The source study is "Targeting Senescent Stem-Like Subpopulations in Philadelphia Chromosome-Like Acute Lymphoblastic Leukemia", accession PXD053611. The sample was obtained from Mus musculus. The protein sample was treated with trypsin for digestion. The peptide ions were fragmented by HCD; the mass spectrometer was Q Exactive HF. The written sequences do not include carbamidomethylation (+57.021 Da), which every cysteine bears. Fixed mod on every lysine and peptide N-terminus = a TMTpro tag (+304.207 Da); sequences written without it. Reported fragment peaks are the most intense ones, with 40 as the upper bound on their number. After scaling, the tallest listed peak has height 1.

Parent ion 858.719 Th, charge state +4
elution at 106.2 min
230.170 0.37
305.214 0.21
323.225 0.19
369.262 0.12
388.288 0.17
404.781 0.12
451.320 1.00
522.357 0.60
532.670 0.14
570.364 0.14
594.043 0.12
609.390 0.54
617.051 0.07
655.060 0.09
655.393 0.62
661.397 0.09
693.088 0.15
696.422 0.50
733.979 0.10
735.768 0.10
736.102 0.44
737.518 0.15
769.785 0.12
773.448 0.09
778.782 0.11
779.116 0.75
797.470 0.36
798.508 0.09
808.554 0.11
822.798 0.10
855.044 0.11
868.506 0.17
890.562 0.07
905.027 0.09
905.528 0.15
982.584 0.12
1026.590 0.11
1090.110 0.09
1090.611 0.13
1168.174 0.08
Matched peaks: cleaved tag (305.214) | b1^2+ (369.262) | b2^2+ (404.781) | y1 (451.320) | y2 (522.357) | b6^3+ (532.670) | b7^3+ (570.364) | b8^3+ (594.043) | y3 (609.390) | y4 (696.422) | b5^2+ (733.979) | b1 (737.518) | y5 (797.470) | b6^2+ (798.508) | b2 (808.554) | b7^2+ (855.044) | y6 (868.506) | b8^2+ (890.562) | b10-H3PO4^2+ (982.584) | b13-H3PO4^2+ (1168.174)
Call: KAPKEELAS(ph)DLEEMATSSAK (near certain, 99%)
Molecular formula: C121[13C]28H252N27[15N]8O50PS | Calculated monoisotopic mass: 3430.8413 Da | Share of listed intensity explained: 55% | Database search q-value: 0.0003